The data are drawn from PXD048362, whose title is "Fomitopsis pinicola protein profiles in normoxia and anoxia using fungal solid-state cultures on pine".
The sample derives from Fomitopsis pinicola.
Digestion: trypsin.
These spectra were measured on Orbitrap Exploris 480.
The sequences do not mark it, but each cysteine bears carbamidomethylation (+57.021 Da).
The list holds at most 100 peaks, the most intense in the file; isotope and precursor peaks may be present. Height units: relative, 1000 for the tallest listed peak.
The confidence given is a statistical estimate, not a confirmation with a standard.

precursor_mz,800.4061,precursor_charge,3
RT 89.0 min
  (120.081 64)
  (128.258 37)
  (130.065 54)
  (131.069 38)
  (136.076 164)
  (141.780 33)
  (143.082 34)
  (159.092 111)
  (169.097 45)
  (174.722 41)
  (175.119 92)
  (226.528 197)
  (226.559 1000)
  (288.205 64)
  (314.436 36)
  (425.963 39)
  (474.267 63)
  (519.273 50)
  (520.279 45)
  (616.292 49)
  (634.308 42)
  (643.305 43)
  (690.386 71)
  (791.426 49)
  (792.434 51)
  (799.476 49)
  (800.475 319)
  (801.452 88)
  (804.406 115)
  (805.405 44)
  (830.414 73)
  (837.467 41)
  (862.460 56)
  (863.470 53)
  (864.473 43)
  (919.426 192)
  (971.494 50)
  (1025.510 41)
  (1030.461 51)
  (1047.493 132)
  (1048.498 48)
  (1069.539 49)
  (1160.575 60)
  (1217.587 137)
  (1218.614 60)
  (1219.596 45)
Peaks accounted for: 175.119: y1 +R; 288.205: y2 +L; 474.267: y4 +GE; 804.406: y7 +CGL; 919.426: y8 +D; 1047.493: y9 +Q; 1160.575: y10 +I; 1217.587: y11 +G; 830.414: b8; 1069.539: b11 +PAA; 1030.461: y9-NH3; 120.081: imm F; 805.405: y7 iso1; 1048.498: y9 iso1
Rank 1: IANDPAFTPAALGIQDCGLGELR [90%]
Chemical formula: C104H167N29O34S | Monoisotopic mass: 2398.1951 Da | Mass error: +0.6 ppm | Bonds covered: 10 of 22 | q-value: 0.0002 | From protein: Uncharacterized protein (FOMPIDRAFT_1032847, S8DWK6) | Position in protein: 224-246 | Order not fixed by the main ion series: I1-T8, P9-A11, C17-L19, G20-E21